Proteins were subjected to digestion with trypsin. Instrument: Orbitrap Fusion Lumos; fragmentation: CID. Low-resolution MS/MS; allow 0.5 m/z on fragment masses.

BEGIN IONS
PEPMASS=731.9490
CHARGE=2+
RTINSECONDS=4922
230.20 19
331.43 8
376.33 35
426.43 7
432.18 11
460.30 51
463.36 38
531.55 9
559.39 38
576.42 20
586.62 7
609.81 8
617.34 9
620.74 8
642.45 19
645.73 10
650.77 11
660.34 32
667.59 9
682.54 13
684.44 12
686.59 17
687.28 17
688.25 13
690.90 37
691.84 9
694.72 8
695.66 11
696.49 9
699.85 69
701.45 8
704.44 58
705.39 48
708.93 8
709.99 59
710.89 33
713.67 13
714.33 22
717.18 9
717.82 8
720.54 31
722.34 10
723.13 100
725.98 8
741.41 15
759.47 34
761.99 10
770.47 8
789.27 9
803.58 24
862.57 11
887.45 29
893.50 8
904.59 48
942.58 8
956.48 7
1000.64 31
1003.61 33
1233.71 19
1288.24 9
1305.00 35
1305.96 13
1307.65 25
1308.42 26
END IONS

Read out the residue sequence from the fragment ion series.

Precursor at m/z 731.9490 and 2+, hence neutral mass 1461.883 Da.

y ladder as read from the C-terminus, with water plus a proton (19.018) as the base:
y1 376.33: +357.31 = K(+229.16)
y2 463.36: +87.03 = S
y3 576.42: +113.06 = L/I
y4 704.44: +128.02 = Q
y5 803.58: +99.14 = V
y6 904.59: +101.01 = T
y7 1003.61: +99.02 = V
Subtracting the last y ion from MH+: 459.28 = possibly D + D, or E + T, or M + V, after taking off the terminal +229.16

With a proton (1.007) as the starting point, the b ladder from the N-terminus reads:
b2 460.30: +459.29 = possibly D + D, or E + T, or M + V, after taking off the terminal +229.16
b3 559.39: +99.09 = V
b4 660.34: +100.95 = T
b5 759.47: +99.13 = V
b6 887.45: +127.98 = Q
b7 1000.64: +113.19 = L/I
MH+ - H2O - last b ion: 444.24 = possibly K(+229.16) + S

These singly charged ions give only part of the sequence: [459.29 Da]VTVQLSK[TMT6plex]. Read L as L or I.

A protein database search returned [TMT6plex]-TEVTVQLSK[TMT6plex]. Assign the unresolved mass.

459.29 Da is [TMT6plex]-TE, whose residues add up to 459.253.
Calculated mass 1461.881 Da; observed 1461.883 Da.

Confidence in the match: 99%
Identified fragments: y1 (376.33), a2 (432.18), b2 (460.30), y2 (463.36), b3 (559.39), y3 (576.42), b4-18 (642.45), b4 (660.34), y4 (704.44), precursor-18^2+ (723.13), b5-18 (741.41), b5 (759.47), y5 (803.58), b6 (887.45), y6 (904.59), b7 (1000.64), y7 (1003.61)